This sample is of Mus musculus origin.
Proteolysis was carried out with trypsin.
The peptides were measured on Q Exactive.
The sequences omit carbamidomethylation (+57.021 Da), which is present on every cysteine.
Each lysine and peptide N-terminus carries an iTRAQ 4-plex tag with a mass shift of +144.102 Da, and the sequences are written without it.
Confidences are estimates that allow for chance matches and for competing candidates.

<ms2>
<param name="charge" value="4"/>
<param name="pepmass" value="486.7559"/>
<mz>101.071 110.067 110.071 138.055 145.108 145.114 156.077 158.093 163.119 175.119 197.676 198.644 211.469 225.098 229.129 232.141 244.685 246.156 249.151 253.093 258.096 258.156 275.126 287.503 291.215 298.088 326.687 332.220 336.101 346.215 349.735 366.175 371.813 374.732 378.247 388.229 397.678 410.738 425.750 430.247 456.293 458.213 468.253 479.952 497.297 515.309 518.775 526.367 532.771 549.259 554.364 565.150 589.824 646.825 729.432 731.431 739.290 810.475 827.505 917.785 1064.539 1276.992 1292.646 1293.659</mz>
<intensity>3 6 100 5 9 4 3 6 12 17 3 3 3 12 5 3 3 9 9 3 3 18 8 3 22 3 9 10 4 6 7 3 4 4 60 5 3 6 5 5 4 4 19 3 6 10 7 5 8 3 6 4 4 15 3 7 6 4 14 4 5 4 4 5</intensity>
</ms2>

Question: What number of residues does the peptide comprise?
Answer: It has 12 residues.

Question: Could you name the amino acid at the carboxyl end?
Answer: K, lysine.

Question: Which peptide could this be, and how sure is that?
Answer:
* KHHEDEIDHHSK, 99%

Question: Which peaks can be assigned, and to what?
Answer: 110.071 H immonium, 145.108 cleaved tag, 225.098 internal HS, 249.151 y3-H2O 2+, 253.093 internal DH, 258.156 y3 2+, 275.126 internal HH, 291.215 y1, 326.687 y4 2+, 346.215 b3 2+, 366.175 internal IDH, 378.247 y2, 410.738 b4 2+, 468.253 b5 2+, 497.297 y3-H2O, 515.309 y3, 526.367 a2, 532.771 b6 2+, 554.364 b2, 646.825 b8 2+, 1064.539 b6, 1292.646 b8, 1293.659 b8 isotope

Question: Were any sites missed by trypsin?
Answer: The peptide has 1, after K1.